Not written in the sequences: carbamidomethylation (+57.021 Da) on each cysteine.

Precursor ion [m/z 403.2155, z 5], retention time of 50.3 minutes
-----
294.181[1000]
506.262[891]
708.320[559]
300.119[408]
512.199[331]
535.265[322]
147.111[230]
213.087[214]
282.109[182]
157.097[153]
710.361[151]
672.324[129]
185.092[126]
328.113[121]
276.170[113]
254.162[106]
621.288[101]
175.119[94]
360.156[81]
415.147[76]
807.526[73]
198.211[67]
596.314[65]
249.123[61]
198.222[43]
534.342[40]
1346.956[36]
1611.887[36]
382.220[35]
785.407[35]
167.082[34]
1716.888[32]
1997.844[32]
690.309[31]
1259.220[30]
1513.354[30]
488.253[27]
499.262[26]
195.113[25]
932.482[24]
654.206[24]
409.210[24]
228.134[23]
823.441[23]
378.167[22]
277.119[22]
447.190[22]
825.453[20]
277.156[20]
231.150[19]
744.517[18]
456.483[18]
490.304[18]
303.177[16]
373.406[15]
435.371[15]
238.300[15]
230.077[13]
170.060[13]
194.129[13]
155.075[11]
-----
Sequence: PRQVDNIKEFLHMTQR [99%]
Formula: C87H142N28O25S | Monoisotopic mass: 2011.0422 Da | Precursor error: -0.5 ppm | Share of listed intensity explained: 15% | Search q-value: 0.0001 | Protein's organism: Schistosoma mansoni | Residues whose order the peaks leave open: P1-R2, V4-D5, K8-E9, M13-T14
Annotated peaks: 175.119 is y1, 254.162 is b2, 303.177 is y2, 382.220 is b3, 535.265 is y4, 596.314 is b5, 672.324 is y5, 710.361 is b6, 785.407 is y6, 823.441 is b7, 932.482 is y7

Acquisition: Sampled organism(s): Schistosoma mansoni. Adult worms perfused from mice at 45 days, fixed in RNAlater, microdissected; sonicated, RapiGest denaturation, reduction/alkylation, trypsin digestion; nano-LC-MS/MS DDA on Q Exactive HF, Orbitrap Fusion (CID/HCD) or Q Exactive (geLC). Recorded for this sample: material: esophageal fragment; time: adult, 45 days after mouse infection. The proteins underwent trypsin digestion.